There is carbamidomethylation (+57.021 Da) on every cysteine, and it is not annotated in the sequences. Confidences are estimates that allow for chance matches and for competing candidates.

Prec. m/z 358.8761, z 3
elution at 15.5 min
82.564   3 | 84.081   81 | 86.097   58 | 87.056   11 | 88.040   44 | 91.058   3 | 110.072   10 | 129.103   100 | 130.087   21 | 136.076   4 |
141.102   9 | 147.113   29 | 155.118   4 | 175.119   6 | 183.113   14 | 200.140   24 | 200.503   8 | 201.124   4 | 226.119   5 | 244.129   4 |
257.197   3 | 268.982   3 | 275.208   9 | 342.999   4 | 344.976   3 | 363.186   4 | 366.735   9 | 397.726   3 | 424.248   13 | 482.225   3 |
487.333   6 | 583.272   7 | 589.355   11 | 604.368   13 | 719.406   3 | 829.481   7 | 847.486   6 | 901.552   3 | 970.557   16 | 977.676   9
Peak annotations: 84.081: imm(K-NH3) | 86.097: imm(L/I) | 87.056: a1+ | 88.040: imm(D) | 129.103: y1-H2O+ | 130.087: y1-NH3+ | 147.113: y1+ | 200.140: a2+ | 257.197: y2-H2O+ | 275.208: y2+ | 366.735: y6++ | 424.248: y7++ | 604.368: y5+ | 829.481: y7-H2O+ | 847.486: y7+
Candidate peptides: {"NIDKDTIKK": 0.99}
Formula: C46H83N13O16; Theoretical neutral mass: 1073.6081 Da; Mass error: -1.5 ppm; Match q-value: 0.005; Source protein: DUF2225 domain-containing protein (FUT82_13535, A0A0B7GZ90); Position in protein: 91-99; Precursor neutral mass: 1073.606 Da; Residues the ladder does not order: N1-I2, D5-I7

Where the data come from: Comparative genomics of bovine digital dermatitis treponemes, human treponemes and a bovine gastrointestinal treponeme, supported by shotgun proteomics of the sequenced strains grown in routine culture. Proteomes were used to confirm expression of genes unique to bovine strains, such as the phosphate utilisation cluster and the mannuronic acid sugar pathway. Conditions of this sample: organism: Treponema phagedenis; material: cell pellet. The protease used was trypsin. Instrument: Q Exactive.